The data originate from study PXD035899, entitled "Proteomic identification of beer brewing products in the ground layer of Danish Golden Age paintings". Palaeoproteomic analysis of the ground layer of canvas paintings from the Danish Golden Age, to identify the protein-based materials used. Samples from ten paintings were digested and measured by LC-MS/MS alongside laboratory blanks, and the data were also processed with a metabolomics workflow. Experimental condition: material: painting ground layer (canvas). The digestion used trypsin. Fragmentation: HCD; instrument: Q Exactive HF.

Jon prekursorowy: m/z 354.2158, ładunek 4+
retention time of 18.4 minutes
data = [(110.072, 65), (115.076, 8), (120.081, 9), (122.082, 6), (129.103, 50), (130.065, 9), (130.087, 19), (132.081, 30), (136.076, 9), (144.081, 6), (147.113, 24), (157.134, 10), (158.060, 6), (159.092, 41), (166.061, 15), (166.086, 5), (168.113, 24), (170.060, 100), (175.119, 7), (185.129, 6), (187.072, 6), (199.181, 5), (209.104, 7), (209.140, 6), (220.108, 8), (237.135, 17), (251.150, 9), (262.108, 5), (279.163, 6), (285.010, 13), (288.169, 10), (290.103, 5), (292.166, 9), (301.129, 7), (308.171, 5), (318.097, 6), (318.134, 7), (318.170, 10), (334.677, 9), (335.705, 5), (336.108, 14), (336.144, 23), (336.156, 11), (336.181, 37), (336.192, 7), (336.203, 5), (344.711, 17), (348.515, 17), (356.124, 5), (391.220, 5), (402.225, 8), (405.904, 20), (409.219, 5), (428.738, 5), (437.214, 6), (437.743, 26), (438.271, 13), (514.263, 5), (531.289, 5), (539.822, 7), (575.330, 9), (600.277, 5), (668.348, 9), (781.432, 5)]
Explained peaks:
110.07 imm H
129.10 y1-18
147.11 y1
405.90 y10(3+)
130.09 y1-17
668.35 y5
334.68 y5(2+)
539.82 y9(2+)
781.43 y6
391.22 y6(2+)
336.20 b3
531.29 y4
308.17 internal VHA
514.26 y4-17
Shortlist:
- VVHAIILHQQQK (firm)
Monoisotopic mass: 1412.8252 Da
Precursor mass error: +6.3 ppm
Cleavages seen: 6 of 11
Observed mass: 1412.834 Da